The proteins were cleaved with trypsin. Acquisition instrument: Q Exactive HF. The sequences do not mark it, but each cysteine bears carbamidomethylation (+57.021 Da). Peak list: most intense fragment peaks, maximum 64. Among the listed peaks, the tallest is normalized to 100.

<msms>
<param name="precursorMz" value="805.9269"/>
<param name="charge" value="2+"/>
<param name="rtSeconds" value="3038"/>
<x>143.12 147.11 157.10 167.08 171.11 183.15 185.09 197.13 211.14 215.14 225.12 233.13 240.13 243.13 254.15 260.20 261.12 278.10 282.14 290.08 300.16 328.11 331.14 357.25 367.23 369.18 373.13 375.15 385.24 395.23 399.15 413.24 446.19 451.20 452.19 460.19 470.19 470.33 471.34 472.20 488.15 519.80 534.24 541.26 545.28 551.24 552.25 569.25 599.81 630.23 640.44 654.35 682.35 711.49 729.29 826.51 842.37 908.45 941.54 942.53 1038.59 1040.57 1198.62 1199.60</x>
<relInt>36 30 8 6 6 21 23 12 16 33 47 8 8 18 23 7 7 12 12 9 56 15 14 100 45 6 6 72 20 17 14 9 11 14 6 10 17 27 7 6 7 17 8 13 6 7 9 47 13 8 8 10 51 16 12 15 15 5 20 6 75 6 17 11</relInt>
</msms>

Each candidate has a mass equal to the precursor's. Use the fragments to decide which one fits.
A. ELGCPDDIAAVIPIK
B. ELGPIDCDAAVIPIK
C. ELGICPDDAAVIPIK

C.

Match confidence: confident, 99%
Peak annotations: 147.11 = y1, 260.20 = y2, 357.25 = y3, 470.33 = y4, 640.44 = y6, 711.49 = y7, 826.51 = y8, 941.54 = y9, 1038.59 = y10, 519.80 = y10^2, 1198.62 = y11, 599.81 = y11^2, 243.13 = b2, 300.16 = b3, 413.24 = b4, 225.12 = b2-H2O, 282.14 = b3-H2O, 395.23 = b4-H2O, 215.14 = a2, 385.24 = a4, 143.12 = int(LG-CO), 171.11 = int(LG), 183.15 = int(IP-CO), 211.14 = int(IP), 328.11 = int(PDD), 331.14 = int(GIC), 399.15 = int(PDDA), 470.19 = int(PDDAA), 488.15 = int(CPDD), 569.25 = int(PDDAAV)